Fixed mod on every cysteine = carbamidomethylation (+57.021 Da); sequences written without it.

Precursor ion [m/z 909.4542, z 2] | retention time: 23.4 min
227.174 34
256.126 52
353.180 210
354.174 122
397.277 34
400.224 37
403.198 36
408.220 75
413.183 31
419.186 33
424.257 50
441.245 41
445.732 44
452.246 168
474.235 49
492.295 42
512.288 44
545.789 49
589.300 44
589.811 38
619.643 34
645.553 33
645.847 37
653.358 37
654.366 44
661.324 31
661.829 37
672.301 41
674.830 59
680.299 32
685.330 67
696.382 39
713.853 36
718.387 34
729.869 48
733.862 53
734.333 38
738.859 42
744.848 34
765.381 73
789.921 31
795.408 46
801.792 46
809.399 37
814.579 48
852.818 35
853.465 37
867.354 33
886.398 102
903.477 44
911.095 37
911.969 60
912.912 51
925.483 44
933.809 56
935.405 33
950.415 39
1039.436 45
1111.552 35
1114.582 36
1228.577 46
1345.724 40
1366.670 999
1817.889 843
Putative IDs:
- (pyro)-QVAAVPGTAFGASGEGFLR 0.90
Modifications: cyclisation to pyroglutamate on the N-terminus
Elemental formula: C82H124N22O25
Precursor error: -9.3 ppm
Matched intensity: 39%
Cleavages seen: 6 of 18
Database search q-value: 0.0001
Measured neutral mass: 1816.894 Da
Marked peaks: 256.126 = int. PGT; 353.180 = b4+; 424.257 = a5+; 452.246 = b5+; 474.235 = int. PGTAF; 492.295 = y4+; 589.300 = b7-NH3+; 661.324 = y6-NH3+; 674.830 = y14-H2O++; 765.381 = y7+; 795.408 = y17-H2O++; 925.483 = b10+; 1111.552 = y11+; 1366.670 = y14+

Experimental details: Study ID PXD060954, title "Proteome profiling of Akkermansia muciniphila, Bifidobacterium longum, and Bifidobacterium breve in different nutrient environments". organism=Akkermansia muciniphila ATCC BAA-835. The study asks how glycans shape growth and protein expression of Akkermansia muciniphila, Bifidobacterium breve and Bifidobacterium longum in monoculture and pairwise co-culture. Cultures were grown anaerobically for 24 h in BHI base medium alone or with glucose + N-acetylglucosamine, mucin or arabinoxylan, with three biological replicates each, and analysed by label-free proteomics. Sample details: strain: ATCC BAA-835; treatment: monoculture; medium: BHI base medium; material: cell pellet; time: 24 h. Cleaved with trypsin. Measured on timsTOF Pro.